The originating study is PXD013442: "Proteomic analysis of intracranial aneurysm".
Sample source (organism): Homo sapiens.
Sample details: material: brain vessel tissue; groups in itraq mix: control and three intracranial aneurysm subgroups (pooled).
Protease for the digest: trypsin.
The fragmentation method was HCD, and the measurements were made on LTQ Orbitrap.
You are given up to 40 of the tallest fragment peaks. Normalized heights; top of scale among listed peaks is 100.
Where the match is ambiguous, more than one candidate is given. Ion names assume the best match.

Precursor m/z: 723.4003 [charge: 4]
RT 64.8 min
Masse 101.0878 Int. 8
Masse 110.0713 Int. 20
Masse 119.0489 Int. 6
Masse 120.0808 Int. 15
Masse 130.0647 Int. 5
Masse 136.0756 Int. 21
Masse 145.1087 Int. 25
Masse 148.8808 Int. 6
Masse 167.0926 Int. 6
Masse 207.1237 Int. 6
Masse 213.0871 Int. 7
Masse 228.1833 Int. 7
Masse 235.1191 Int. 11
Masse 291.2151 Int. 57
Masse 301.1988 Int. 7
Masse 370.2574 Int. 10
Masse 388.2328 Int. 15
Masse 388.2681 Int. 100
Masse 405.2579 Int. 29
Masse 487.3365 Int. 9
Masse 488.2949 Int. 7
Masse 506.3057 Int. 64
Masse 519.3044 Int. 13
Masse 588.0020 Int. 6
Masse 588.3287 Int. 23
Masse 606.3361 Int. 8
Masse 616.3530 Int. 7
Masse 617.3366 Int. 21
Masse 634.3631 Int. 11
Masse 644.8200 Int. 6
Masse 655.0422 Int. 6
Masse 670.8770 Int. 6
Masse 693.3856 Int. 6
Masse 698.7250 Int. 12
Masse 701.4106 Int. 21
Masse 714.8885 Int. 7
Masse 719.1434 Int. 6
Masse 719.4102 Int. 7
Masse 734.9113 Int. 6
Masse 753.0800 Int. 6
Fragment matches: y1 at 291.2151, y2 at 405.2579, y3 at 506.3057, y4 at 634.3631, b3 at 519.3044, b4 at 606.3361, b10 2+ at 734.9113, b16 3+ at 698.7250, b17 3+ at 753.0800, y2-NH3 at 388.2328, y3-H2O at 488.2949, y4-H2O at 616.3530, y4-NH3 at 617.3366, b4-H2O at 588.3287, b5-H2O at 701.4106, precursor-NH3 4+ at 719.1434, internal PH-CO at 207.1237, internal PH at 235.1191, internal K[+144.1021]P at 370.2574, H immonium at 110.0713, F immonium at 120.0808, Y immonium at 136.0756, tag ion at 145.1087
Best candidate: [+144.1021]-VFQSLPHENK[+144.1021]PLTLSNYQTNK[+144.1021] - 90%
Modifications: an iTRAQ 4-plex tag on the N-terminus, an iTRAQ 4-plex tag on K10 and an iTRAQ 4-plex tag on K21 | Elemental formula: C122[13C]9H208N33[15N]3O37 | Monoisotopic mass: 2889.5714 Da | Mass error: +0.2 ppm | Intensity explained: 67% | Backbone bonds with an ion: 8 of 20 | Measured neutral mass: 2889.572 Da | Order not shown by the fragments: V1-Q3, L5-K10, P11-N16